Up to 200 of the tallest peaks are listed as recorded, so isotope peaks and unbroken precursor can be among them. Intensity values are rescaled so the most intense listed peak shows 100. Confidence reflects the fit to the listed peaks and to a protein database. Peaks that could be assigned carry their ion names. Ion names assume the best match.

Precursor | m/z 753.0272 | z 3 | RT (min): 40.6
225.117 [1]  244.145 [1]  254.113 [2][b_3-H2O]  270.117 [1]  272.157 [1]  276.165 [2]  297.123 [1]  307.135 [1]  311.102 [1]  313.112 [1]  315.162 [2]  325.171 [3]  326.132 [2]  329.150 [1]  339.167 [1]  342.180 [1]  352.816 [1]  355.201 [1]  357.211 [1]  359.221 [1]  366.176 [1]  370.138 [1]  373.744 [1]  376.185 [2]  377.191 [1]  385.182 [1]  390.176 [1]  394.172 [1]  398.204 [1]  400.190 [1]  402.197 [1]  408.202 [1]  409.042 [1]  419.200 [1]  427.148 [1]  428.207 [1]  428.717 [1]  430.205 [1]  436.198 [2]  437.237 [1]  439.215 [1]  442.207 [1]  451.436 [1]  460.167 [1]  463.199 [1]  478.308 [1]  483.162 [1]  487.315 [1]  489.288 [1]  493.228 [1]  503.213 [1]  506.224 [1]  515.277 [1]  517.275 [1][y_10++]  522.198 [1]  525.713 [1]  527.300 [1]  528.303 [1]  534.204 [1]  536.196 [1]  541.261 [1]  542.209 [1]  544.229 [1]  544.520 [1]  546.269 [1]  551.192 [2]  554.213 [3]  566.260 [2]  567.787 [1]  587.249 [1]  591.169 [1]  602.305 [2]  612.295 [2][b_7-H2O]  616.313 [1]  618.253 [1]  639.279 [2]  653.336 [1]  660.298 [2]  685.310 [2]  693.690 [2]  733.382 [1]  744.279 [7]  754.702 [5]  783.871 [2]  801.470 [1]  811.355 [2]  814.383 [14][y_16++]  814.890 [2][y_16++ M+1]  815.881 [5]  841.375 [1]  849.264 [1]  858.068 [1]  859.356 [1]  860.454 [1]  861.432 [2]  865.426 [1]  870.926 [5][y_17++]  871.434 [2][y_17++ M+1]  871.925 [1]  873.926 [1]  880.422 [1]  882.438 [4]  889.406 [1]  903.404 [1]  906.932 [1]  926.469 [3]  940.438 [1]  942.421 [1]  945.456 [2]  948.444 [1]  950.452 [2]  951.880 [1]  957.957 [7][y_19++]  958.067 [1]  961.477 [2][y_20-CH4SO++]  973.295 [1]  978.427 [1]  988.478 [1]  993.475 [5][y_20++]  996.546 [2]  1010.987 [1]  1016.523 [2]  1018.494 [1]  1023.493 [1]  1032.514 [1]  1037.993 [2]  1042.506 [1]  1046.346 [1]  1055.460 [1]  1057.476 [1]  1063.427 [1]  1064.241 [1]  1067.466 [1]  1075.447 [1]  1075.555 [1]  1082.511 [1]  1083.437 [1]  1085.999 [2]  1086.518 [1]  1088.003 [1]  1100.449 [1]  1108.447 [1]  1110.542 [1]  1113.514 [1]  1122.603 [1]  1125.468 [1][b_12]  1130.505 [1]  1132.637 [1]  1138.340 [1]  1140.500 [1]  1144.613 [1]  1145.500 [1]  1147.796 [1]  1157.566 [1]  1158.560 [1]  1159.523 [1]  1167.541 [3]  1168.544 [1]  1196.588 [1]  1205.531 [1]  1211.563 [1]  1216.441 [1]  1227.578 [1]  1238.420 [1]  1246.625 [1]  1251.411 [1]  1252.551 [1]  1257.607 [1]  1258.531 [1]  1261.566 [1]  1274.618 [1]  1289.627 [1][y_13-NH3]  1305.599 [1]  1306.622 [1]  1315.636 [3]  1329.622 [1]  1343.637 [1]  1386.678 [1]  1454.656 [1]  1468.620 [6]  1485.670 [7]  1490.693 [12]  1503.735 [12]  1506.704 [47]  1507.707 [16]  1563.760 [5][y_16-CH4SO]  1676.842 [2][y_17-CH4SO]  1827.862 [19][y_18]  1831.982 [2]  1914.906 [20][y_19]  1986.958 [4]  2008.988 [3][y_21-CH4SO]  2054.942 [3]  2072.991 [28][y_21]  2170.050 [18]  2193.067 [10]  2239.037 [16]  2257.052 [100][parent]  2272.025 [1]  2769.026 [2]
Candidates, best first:
* SPSASSLSSM(+15.99)SSVASSVSSRPSR (90%)
PTMs: oxidation on M10
Elemental formula: C88H153N29O38S
Calculated monoisotopic mass: 2256.0652 Da
Bonds covered: 8 of 22
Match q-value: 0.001
Protein's organism: Homo sapiens
Precursor neutral mass: 2256.060 Da

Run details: The biological source of the sample is Homo sapiens. Recorded for this sample: material: esophageal biopsy. Peptides were produced with trypsin as the protease. Tandem mass spectra were obtained on timsTOF Pro 2.